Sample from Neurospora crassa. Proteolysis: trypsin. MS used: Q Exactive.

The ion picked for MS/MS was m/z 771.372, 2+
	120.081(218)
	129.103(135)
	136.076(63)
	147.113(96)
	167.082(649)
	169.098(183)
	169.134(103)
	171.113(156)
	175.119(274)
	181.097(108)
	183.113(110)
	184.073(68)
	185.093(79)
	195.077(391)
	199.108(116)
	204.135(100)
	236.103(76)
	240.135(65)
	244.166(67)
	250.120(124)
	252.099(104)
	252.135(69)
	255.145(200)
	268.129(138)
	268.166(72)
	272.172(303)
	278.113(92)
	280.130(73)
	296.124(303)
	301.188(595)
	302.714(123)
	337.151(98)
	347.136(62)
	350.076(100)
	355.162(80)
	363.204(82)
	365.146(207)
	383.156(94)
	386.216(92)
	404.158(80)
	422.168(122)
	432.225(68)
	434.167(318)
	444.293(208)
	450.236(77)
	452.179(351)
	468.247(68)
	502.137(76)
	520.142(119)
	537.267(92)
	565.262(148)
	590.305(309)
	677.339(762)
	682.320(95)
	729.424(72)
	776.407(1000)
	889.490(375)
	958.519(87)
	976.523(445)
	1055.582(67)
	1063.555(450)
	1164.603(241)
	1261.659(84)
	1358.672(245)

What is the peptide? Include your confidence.
IS(+79.97)PTSSIVSGFNPR
Confidence in the match: very strong, 99%

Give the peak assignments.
{"120.081": "Imm-F", "171.113": "internal PT-CO", "175.119": "y1", "181.097": "internal PT-H2O", "183.113": "b2-H3PO4", "199.108": "internal PT", "255.145": "y2-NH3", "272.172": "y2", "386.216": "y3", "468.247": "b5-H3PO4", "590.305": "y5", "677.339": "y6", "776.407": "y7", "889.490": "y8", "958.519": "y9-H2O", "976.523": "y9", "1063.555": "y10", "1164.603": "y11", "1261.659": "y12"}

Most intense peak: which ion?
m/z 776.407 is labelled y7, which refers to the last 7 residues (VSGFNPR), charge 1+.

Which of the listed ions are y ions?
y1, y2, y3, y5, y6, y7, y8, y9, y10, y11 and y12.

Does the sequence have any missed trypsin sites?
The peptide contains none.